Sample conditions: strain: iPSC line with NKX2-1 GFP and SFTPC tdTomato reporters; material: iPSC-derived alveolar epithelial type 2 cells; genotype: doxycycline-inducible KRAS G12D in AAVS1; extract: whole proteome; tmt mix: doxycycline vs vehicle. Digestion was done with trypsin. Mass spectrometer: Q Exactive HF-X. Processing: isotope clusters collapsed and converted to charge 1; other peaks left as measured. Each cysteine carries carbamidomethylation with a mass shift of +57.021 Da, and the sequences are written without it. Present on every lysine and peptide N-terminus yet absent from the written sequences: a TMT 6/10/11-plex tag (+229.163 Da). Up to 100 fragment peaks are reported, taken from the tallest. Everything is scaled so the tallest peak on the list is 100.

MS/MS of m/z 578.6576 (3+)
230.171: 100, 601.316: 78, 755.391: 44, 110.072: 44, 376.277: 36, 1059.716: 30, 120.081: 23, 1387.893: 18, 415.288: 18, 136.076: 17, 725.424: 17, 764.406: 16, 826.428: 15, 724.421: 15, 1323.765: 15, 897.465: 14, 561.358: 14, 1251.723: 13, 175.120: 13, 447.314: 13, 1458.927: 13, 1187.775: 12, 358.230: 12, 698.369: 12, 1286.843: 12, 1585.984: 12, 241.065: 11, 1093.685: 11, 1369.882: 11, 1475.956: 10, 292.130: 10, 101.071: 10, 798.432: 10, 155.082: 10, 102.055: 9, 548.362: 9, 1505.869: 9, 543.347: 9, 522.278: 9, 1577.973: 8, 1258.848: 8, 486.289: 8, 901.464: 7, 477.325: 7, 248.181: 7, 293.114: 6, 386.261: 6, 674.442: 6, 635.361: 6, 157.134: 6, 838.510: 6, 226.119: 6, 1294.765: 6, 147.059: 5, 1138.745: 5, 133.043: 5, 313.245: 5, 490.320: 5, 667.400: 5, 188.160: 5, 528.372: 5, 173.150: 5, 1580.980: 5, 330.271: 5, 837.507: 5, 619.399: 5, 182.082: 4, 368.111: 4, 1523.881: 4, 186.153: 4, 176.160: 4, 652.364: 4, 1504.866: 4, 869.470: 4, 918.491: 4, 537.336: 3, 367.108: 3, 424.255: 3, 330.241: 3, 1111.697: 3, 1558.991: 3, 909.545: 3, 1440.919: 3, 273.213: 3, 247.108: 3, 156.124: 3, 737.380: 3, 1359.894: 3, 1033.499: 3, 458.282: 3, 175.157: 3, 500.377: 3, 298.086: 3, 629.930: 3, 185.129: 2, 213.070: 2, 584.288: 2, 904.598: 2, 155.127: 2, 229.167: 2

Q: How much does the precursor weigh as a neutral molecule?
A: 1732.951 Da, i.e. (m/z − 1.00728) × 3.

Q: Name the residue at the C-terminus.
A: The residue is tyrosine (Y).

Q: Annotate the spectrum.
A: 182.082 -> y1 +Y, 667.400 -> y3 +KQ, 724.421 -> y4 +G, 837.507 -> y5 +L, 358.230 -> b1 +Q, 486.289 -> b2 +Q, 601.316 -> b3 +D, 698.369 -> b4 +P, 755.391 -> b5 +G, 826.428 -> b6 +A, 897.465 -> b7 +A, 292.130 -> y2-18, 293.114 -> y2-17, 584.288 -> b3-17, 737.380 -> b5-18, 798.432 -> a6, 869.470 -> a7, 226.119 -> int. PGA, 528.372 -> int. LGK, 543.347 -> int. GKQ, 101.071 -> immonium Q, 136.076 -> immonium Y, 230.171 -> intact tag

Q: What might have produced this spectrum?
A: QQDPGAALGKQY - near certain

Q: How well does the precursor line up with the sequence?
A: Error in ppm: -0.2 (calculated m/z 578.6577).

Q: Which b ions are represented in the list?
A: b1, b2, b3, b4, b5, b6 and b7.